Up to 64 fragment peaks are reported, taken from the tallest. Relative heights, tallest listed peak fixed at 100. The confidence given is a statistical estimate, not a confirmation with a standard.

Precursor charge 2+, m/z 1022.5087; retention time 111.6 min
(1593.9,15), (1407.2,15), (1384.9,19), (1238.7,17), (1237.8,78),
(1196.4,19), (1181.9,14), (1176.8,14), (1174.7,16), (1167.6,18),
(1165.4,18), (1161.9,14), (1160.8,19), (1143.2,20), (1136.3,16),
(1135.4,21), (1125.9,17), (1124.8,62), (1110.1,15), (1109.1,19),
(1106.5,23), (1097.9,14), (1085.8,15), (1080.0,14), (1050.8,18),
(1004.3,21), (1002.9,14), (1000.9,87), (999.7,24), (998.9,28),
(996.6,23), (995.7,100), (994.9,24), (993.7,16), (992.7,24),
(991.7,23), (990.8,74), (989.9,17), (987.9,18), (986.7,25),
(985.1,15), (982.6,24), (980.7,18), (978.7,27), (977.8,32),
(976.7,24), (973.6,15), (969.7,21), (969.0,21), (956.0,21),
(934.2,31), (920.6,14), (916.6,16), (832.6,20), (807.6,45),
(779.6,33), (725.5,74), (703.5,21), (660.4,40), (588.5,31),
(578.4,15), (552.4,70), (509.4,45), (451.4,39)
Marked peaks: 451.4 y1; 588.5 y2; 703.5 y3; 832.6 y4; 995.7 y5; 1124.8 y6; 1237.8 y7; 1384.9 y8; 509.4 b2; 660.4 b3; 807.6 b4; 920.6 b5; 1593.9 b10; 779.6 a4; 996.6 y5 isotope; 1125.9 y6 isotope; 1238.7 y7 isotope
Match: (+304.21)-GFC(+47.98)FLEYEDHK(+304.21)
Estimated probability: 0.90
PTMs: a TMTpro tag on the N-terminus, trioxidation on C3 and a TMTpro tag on K11
Monoisotopic mass: 2042.9905 Da
Precursor mass error: +6.1 ppm
Explained intensity: 35%
Bonds covered: 9 of 10
Precursor neutral mass: 2043.003 Da

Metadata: organism=Homo sapiens. The sample: strain: Ramos; material: cells. Protein digestion was performed with trypsin. Fragment ions were generated by CID. Low-resolution MS/MS; allow 0.5 m/z on fragment masses.